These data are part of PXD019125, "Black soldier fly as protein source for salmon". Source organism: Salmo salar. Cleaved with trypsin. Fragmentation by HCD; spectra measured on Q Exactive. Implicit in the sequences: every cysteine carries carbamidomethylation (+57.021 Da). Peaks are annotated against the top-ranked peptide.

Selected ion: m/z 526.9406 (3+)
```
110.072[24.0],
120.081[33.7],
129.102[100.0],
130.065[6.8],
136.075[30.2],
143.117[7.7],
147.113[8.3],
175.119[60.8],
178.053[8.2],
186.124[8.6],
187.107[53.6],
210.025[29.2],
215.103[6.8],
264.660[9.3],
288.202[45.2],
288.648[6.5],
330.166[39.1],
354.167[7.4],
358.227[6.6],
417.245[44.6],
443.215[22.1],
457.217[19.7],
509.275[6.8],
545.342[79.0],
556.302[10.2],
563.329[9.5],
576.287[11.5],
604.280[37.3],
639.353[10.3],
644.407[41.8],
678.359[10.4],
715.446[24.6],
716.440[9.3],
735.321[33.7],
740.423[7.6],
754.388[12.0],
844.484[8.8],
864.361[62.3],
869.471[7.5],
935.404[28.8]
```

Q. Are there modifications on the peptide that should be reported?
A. No reportable modification.

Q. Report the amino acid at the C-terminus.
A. Arginine (R)

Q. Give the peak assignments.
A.
mz,ion
120.081,imm F
175.119,y1
264.660,y4-NH3++
288.202,y2
358.227,y6++
417.245,y3
457.217,b5
545.342,y4
576.287,a6
604.280,b6
644.407,y5
715.446,y6
735.321,b7
754.388,y13++
844.484,y7
864.361,b8
935.404,b9

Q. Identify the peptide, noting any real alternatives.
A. AGGRDFMEAVKELR (confidence 99%)

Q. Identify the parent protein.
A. Core histone macro-H2A (H2AW, B5X351), residues 235 to 248.

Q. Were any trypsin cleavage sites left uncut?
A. No cut occurred after R4 and K11, so the count is 2.

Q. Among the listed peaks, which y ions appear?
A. y1, y2, y3, y4, y5, y6, y7 and y13.

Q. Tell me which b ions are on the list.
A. b5, b6, b7, b8 and b9.